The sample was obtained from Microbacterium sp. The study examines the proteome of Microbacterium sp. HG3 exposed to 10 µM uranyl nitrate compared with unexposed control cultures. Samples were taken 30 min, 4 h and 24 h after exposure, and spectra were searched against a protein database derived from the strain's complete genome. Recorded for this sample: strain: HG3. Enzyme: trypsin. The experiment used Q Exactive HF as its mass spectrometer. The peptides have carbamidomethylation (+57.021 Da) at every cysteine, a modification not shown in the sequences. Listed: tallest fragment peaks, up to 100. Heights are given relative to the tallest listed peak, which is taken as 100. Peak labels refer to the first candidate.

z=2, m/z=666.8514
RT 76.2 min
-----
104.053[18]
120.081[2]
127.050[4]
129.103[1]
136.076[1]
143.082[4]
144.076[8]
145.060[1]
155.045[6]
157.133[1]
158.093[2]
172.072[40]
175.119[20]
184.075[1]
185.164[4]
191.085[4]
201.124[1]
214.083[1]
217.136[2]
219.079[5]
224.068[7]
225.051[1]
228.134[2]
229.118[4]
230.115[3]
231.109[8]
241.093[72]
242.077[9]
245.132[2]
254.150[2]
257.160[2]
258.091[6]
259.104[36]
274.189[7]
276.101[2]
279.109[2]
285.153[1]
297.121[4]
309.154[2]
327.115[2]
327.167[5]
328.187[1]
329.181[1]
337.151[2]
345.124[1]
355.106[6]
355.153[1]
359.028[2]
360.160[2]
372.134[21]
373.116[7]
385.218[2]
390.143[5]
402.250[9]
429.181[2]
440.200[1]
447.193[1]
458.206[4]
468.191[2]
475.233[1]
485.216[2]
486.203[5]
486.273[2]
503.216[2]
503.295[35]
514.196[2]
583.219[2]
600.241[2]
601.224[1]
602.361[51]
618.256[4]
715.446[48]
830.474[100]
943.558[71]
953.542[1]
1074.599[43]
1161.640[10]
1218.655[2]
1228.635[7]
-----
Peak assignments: y1 175.119; y2 274.189; y3 402.250; y4 503.295; y5 602.361; y6 715.446; y7 830.474; y8 943.558; y9 1074.599; y10 1161.640; y11 1218.655; b2 172.072; b3 259.104; b4 390.143; b6 618.256; y1-NH3 158.093; y2-NH3 257.160; y3-NH3 385.218; y4-NH3 486.273; b2-NH3 155.045; b3-H2O 241.093; b3-NH3 242.077; b4-H2O 372.134; b4-NH3 373.116; b5-H2O 485.216; b5-NH3 486.203; b6-H2O 600.241; b6-NH3 601.224; a2 144.076; a3 231.109; GS-H2O internal 127.050; GS internal 145.060; SM-CO internal 191.085; VT internal 201.124; ML-CO internal 217.136; SM internal 219.079; QV internal 228.134; LD internal 229.118; TQ internal 230.115; ML internal 245.132; GSM-H2O internal 258.091; GSM internal 276.101; DIV internal 328.187; VTQ internal 329.181; MLD internal 360.160; SMLD internal 447.193; imm(M) 104.053
Peptide: NGSMLDIVTQVR
Assignment confidence: 99%
Precursor mass error: +1.1 ppm
Cleavages seen: 11 of 11
Measured neutral mass: 1331.688 Da